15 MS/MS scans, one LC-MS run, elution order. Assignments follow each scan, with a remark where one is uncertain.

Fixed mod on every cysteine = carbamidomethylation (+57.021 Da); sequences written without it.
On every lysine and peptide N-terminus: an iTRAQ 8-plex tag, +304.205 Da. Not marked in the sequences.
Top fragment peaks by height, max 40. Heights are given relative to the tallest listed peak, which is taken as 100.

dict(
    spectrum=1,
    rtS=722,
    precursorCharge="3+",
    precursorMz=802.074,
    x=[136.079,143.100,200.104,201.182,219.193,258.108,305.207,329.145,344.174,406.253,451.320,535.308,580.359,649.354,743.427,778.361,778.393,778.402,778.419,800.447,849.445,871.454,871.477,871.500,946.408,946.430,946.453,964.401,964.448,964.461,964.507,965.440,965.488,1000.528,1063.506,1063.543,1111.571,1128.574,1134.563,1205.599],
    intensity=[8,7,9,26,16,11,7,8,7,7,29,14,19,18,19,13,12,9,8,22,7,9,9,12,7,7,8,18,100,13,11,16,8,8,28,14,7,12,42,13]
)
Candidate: TENEADVAAAQEAGYEK
Est. probability: 99%
Alternatives: none
Calculated mass: 2403.2015 Da; Bonds covered: 16 of 16; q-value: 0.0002
Fragment matches:
int. AQ 200.104
int. QE 258.108
int. AQE 329.145
b1 406.253
y1 451.320
b2 535.308
y2 580.359
b3 649.354
y3 743.427
b4 778.393
y12++ 778.402
y4 800.447
y5 871.477
b6-H2O 946.430
b6 964.448
y6 1000.528
b7 1063.506
y7-NH3 1111.571
y7 1128.574
b8 1134.563
b9 1205.599

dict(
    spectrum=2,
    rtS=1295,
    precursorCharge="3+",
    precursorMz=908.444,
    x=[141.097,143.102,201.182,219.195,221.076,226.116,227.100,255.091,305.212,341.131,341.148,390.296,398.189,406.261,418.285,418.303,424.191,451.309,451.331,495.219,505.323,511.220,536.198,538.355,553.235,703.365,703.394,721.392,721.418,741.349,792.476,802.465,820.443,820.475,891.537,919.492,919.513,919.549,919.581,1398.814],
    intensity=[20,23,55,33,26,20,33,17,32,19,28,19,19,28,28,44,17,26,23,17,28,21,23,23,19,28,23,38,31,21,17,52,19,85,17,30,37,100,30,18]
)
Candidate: TVESVVPQDETVAPEGGTSVESSD
Est. probability: 90%
Alternatives: none
Calculated mass: 2722.2975 Da; Bonds covered: 6 of 23; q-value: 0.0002
Fragment matches:
y2 221.076
tag ion 305.212
int. PQD 341.148
b1 406.261
b2 505.323
b4-H2O 703.394
b4 721.392
a5 792.476
b5-H2O 802.465
b5 820.475
b6 919.549

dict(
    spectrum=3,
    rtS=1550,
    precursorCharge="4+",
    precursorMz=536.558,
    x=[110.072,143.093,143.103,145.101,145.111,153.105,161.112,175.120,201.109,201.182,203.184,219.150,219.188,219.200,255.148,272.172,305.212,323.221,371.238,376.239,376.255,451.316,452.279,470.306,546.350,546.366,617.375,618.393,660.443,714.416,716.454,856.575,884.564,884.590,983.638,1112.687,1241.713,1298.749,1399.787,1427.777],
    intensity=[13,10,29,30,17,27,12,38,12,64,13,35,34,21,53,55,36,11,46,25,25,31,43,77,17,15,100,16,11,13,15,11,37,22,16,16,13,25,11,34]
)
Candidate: FKVEEGEVFVVPR
Est. probability: 99%
Alternatives: none
Calculated mass: 2142.2298 Da; Bonds covered: 12 of 12; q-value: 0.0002
Fragment matches:
y1 175.120
y2-NH3 255.148
y2 272.172
tag ion 305.212
y3 371.238
b1 452.279
y4 470.306
y5 617.375
b7++ 714.416
y6 716.454
a2 856.575
b2 884.590
b3 983.638
b4 1112.687
b5 1241.713
b6 1298.749
b7 1427.777

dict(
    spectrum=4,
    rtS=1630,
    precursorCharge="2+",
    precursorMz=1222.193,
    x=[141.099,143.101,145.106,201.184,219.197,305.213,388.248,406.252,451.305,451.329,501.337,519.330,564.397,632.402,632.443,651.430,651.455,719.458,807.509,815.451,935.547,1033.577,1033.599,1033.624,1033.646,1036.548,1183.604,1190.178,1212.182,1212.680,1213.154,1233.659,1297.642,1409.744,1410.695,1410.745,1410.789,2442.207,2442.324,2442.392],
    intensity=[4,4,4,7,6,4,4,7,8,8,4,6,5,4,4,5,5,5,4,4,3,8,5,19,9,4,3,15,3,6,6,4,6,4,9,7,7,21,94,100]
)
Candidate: TILSSETM(ox)NIPEGVSIK
Est. probability: 99%
Alternatives: none
Calculated mass: 2442.3501 Da; Bonds covered: 9 of 16; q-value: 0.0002
Fragment matches:
tag ion 305.213
b1 406.252
b2-H2O 501.337
y2 564.397
y3 651.430
b4 719.458
y5 807.509
b6 935.547
y7 1033.624
b8 1183.604
precursor-CH4SO++ 1190.178
precursor-H2O++ 1213.154
b9-CH4SO 1233.659
b9 1297.642
b10 1410.745

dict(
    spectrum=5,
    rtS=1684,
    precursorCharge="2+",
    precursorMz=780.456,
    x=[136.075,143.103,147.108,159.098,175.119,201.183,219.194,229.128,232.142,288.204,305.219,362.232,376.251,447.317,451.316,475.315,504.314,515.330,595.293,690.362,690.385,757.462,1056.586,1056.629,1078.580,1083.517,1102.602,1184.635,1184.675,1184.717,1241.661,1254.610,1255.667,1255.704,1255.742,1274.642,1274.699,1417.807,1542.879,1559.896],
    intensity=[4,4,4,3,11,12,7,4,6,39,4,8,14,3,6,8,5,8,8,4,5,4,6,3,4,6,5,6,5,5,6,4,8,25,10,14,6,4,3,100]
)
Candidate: AQGEILEGLVAR
Est. probability: 99%
Alternatives: none
Calculated mass: 1558.8986 Da; Bonds covered: 7 of 11; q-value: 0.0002
Fragment matches:
y1 175.119
y2-NH3 229.128
b1 376.251
b2 504.314
y5 515.330
b4 690.362
y7 757.462
y10 1056.586
b8 1102.602
y11 1184.675

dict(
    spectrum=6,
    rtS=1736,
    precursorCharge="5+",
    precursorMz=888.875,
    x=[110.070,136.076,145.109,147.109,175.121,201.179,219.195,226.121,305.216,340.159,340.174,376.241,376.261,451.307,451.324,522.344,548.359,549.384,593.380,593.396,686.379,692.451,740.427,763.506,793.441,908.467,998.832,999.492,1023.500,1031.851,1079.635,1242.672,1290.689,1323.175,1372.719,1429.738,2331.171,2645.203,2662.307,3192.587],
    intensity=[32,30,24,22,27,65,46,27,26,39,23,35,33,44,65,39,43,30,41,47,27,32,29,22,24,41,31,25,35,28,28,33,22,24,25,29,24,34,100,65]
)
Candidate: AHVQVVDSNGNRVYDEELQEGHVLVVPQNFAVAAK
Est. probability: 60%
Alternatives: none
Fragment matches:
immonium H 110.070
immonium Y 136.076
tag ion 305.216
y1 451.324
y3 593.396
y4 692.451
b4 740.427
y5 763.506
y21-NH3++ 1290.689

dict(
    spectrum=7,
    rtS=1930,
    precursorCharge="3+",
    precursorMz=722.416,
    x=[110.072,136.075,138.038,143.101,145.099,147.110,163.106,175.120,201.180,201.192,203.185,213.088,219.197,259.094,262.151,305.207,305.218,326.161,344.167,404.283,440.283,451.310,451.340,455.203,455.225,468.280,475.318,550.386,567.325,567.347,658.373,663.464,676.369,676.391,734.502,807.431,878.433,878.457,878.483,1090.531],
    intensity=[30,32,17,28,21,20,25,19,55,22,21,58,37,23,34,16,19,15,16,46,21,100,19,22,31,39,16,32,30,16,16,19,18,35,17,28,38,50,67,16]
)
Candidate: VASNMAPDLEVAIVK
Est. probability: 99%
Alternatives: none
Calculated mass: 2164.2387 Da; Bonds covered: 10 of 14; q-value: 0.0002
Fragment matches:
b1 404.283
y1 451.310
b2 475.318
y2 550.386
b4-H2O 658.373
y3 663.464
b4 676.391
y4 734.502
b5 807.431
b6 878.483
b8 1090.531

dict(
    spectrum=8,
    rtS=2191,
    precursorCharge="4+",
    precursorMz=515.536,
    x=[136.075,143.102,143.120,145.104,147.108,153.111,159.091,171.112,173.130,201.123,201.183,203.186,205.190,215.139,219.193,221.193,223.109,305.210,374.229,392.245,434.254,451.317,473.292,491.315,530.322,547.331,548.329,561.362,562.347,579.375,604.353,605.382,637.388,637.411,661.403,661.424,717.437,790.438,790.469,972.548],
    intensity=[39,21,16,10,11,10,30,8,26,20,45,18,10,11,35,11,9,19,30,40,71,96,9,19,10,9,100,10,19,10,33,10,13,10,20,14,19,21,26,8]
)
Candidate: SVGIELSLDDFQK
Est. probability: 99%
Alternatives: none
Calculated mass: 2058.1458 Da; Bonds covered: 7 of 12; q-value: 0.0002
Fragment matches:
tag ion 305.210
b1 392.245
y1 451.317
b2 491.315
b3-H2O 530.322
b3 548.329
y2-NH3 562.347
y2 579.375
b4 661.424
b5 790.469
b7-H2O 972.548

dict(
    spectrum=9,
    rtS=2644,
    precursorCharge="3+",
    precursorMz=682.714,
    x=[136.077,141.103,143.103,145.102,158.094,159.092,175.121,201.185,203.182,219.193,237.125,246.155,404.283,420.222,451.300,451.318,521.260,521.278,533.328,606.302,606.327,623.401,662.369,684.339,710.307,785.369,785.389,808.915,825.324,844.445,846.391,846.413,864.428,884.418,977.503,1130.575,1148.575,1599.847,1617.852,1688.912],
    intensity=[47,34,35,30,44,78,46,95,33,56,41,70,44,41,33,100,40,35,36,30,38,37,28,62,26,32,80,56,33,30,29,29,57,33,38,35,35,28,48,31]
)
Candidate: VEEDSIWLFTAK
Est. probability: 99%
Alternatives: none
Calculated mass: 2045.1295 Da; Bonds covered: 7 of 11; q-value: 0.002
Fragment matches:
immonium W 159.092
b1 404.283
y1 451.318
b2 533.328
y3 623.401
b3 662.369
b5-H2O 846.413
b5 864.428
b6 977.503

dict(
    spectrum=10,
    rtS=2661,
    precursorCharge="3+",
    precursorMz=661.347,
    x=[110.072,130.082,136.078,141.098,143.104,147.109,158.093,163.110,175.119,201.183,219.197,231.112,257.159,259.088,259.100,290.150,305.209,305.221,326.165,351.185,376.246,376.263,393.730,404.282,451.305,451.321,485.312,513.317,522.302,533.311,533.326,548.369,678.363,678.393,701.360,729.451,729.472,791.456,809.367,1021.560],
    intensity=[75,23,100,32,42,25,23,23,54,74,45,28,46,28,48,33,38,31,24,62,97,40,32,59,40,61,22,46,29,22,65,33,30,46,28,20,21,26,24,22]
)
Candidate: VELTITPDFAWDDR
Est. probability: 90%
Alternatives: none
Calculated mass: 1981.0100 Da; Bonds covered: 5 of 13; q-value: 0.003
Fragment matches:
y1-NH3 158.093
y1 175.119
y2 290.150
b1 404.282
b2 533.326
b4-H2O 729.451
y6 809.367

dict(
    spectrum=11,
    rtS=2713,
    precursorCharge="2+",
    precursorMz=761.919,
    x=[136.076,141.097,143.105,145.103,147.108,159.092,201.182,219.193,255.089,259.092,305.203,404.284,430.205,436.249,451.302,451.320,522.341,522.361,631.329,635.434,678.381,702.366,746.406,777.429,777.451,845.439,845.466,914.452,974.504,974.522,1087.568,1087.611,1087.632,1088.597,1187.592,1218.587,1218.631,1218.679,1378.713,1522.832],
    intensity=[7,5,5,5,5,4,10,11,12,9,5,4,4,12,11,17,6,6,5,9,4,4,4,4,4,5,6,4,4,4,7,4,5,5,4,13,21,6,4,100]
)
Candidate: MLEVIWQGSR
Est. probability: 90%
Alternatives: none
Calculated mass: 1521.8280 Da; Bonds covered: 4 of 9; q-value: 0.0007
Fragment matches:
immonium W 159.092
y4-NH3 430.205
b1 436.249
b3 678.381
y6 746.406
b4 777.451
y7 845.466
y8 974.504
precursor 1522.832

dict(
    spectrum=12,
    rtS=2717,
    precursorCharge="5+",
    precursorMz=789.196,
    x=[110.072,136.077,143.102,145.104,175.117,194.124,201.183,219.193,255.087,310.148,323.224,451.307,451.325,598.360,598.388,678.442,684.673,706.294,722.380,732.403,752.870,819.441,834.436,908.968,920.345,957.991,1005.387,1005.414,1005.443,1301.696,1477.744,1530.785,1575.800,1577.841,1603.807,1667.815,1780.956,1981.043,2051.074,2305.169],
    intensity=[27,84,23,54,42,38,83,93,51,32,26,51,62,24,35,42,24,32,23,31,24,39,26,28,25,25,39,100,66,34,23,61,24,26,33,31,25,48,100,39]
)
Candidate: TEVLERPGDTQHIAEAIASLDSSVIPSDATDEDR
Est. probability: 90%
Alternatives: none
Calculated mass: 3940.9445 Da; Bonds covered: 9 of 33; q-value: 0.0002
Fragment matches:
immonium H 110.072
y1 175.117
y6 706.294
b17+++ 722.380
b12++ 834.436
y9 1005.414
b9 1301.696
b11 1530.785
b13 1780.956
b15 1981.043
b19-H2O 2305.169

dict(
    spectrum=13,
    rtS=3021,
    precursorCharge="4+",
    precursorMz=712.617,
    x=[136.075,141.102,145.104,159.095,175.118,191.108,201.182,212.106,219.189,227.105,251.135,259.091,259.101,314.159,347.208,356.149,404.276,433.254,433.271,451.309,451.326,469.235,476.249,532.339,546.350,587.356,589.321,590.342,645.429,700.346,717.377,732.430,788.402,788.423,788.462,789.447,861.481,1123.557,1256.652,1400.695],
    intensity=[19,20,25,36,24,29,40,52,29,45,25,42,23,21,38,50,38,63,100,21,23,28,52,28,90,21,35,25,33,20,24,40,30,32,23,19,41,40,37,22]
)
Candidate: QIWEFDPNLGSPEELAQIEATR
Est. probability: 99%
Alternatives: none
Calculated mass: 2846.4393 Da; Bonds covered: 13 of 21; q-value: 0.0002
Fragment matches:
y1 175.118
int. EE 259.091
y3 347.208
b1 433.271
int. PNLGS 469.235
y4 476.249
b2 546.350
y5 589.321
y6 717.377
b3 732.430
y7 788.423
b4 861.481
b6 1123.557
y11 1256.652
y13 1400.695

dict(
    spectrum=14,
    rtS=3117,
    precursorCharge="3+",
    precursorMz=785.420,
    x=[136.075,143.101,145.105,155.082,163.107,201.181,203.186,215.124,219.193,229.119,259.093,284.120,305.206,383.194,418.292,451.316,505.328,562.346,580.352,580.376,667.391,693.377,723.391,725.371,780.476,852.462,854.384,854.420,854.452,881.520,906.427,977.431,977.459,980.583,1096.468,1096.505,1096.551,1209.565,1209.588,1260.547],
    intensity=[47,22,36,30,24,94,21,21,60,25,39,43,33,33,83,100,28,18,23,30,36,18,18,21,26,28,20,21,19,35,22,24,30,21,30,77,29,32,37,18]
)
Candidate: NDGGEEAVAAIIDSLGSK
Est. probability: 60%
Alternatives: GYEARMPTTIHRWYIR, probability 15%
Fragment matches (best match):
y1 451.316
b6 906.427
b7 977.459

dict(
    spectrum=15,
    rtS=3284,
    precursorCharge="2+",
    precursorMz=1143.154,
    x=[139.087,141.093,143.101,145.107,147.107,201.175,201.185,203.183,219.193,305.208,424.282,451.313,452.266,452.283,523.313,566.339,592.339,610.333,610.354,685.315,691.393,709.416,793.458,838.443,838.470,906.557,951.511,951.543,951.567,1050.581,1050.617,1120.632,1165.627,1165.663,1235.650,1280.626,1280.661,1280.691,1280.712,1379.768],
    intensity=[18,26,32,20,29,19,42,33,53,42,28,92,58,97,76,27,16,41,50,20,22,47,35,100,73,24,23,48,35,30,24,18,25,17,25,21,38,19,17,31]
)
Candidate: FASVELVDDVINLDK
Est. probability: 99%
Alternatives: none
Calculated mass: 2284.2776 Da; Bonds covered: 13 of 14; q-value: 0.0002
Fragment matches:
a1 424.282
y1 451.313
b1 452.283
b2 523.313
y2 566.339
b3-H2O 592.339
b3 610.354
b4 709.416
y4 793.458
b5 838.470
y5 906.557
b6 951.543
b7 1050.617
y7 1120.632
b8 1165.627
b9 1280.661

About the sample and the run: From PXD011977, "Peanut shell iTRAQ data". The origin of the sample is Arachis hypogaea. Proteomic identification and quantitation of peanut shells under different treatment conditions. Samples were iTRAQ-labelled, pooled into two multiplexed sets, and each set was separated into high-pH reversed-phase fractions analysed by LC-MS/MS. Sample details: run type: fraction series; material: shell; extract: high-pH reversed-phase peptide fraction; itraq channels: mixed treatment conditions. Digestion protease: trypsin. What were the spectra measured on? TripleTOF 5600.